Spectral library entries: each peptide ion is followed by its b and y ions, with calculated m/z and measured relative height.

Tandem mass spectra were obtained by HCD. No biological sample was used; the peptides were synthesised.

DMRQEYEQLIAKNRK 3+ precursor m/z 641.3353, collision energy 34
147.113[37%] y1+
247.075[4%] b2+
273.180[4%] y4++
303.214[3%] y2+
308.698[19%] y5++
330.642[5%] b5++
365.240[21%] y6++
403.176[6%] b3+
412.174[5%] b6++
417.257[23%] y3+
421.782[8%] y7++
476.695[20%] b7++
485.811[4%] y8++
531.234[6%] b4+
540.724[14%] b8++
545.352[30%] y4+
550.333[2%] y9++
597.266[6%] b9++
616.389[100%] y5+
631.864[4%] y10++
660.277[36%] b5+
729.473[62%] y6+
760.415[2%] y12++
823.340[24%] b6+
842.557[20%] y7+
952.383[32%] b7+
970.616[6%] y8+
1080.442[32%] b8+
1193.526[12%] b9+

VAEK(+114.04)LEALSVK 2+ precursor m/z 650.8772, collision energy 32
147.113[30%] y1+
171.113[42%] b2+
246.181[14%] y2+
300.155[7%] b3+
333.213[38%] y3+
446.297[17%] y4+
501.303[20%] y8++
517.334[33%] y5+
542.293[10%] b4+
565.824[100%] y9++
601.343[34%] y10++
646.377[55%] y6+
655.377[6%] b5+
759.461[95%] y7+
784.420[4%] b6+
855.457[6%] b7+
968.541[5%] b8+
1001.599[40%] y8+
1055.573[5%] b9+
1130.642[44%] y9+
1201.679[16%] y10+

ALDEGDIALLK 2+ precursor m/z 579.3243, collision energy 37
147.113[37%] y1+
185.128[100%] b2+
260.197[49%] y2+
300.155[47%] b3+
373.281[45%] y3+
429.198[4%] b4+
444.318[56%] y4+
486.219[21%] b5+
557.402[38%] y5+
601.246[59%] b6+
672.429[8%] y6+
714.330[30%] b7+
729.451[49%] y7+
858.493[28%] y8+
973.520[66%] y9+
1086.604[2%] y10+

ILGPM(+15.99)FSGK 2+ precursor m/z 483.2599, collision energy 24
227.175[37%] b2+
284.197[5%] b3+
341.665[4%] y6++
370.176[28%] y7++
426.718[31%] y8++
438.235[1%] y4+
675.353[9%] b6+
682.323[8%] y6+
739.344[100%] y7+
852.428[13%] y8+

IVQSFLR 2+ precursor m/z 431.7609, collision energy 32
175.119[100%] y1+
213.160[8%] b2+
288.203[4%] y2+
435.271[5%] y3+
522.303[26%] y4+
650.362[66%] y5+
749.430[23%] y6+